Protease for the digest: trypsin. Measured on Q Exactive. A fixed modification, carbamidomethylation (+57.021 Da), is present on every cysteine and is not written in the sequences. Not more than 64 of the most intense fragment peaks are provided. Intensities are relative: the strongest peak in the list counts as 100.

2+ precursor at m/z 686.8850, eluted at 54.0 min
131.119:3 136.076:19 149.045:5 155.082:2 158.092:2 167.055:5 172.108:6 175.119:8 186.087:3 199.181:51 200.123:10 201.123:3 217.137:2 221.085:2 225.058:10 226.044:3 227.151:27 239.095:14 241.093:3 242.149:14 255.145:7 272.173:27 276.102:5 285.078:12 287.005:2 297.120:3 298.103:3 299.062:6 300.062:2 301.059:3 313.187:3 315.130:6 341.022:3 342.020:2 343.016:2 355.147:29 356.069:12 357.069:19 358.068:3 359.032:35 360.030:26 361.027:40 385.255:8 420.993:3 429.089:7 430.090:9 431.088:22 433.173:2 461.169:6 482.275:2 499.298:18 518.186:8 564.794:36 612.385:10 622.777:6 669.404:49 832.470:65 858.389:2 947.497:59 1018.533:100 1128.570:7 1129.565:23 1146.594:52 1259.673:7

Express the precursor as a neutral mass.
It comes to 1371.755 Da, via (m/z − 1.00728) × 2.

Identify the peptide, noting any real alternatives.
1. ILQADYGLNLPR (prob. 0.99)

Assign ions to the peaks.
m/z 175.119: y1
m/z 272.173: y2
m/z 385.255: y3
m/z 499.298: y4
m/z 612.385: y5
m/z 669.404: y6
m/z 832.470: y7
m/z 947.497: y8
m/z 1018.533: y9
m/z 1146.594: y10
m/z 1259.673: y11
m/z 158.092: y1-NH3
m/z 255.145: y2-NH3
m/z 482.275: y4-NH3
m/z 1129.565: y10-NH3
m/z 564.794: y10-H2O^2+
m/z 199.181: a2
m/z 242.149: internal LQ
m/z 313.187: internal LQA
m/z 315.130: internal QAD
m/z 136.076: imm Y

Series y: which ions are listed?
y1, y2, y3, y4, y5, y6, y7, y8, y9, y10 and y11.

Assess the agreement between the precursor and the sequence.
Since the calculated m/z is 686.8828, the error works out to +3.2 ppm.

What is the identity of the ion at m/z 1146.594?
m/z 1146.594 is labelled y10, which refers to the last 10 residues (QADYGLNLPR), charge 1+.

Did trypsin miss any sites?
Missed cleavages: none.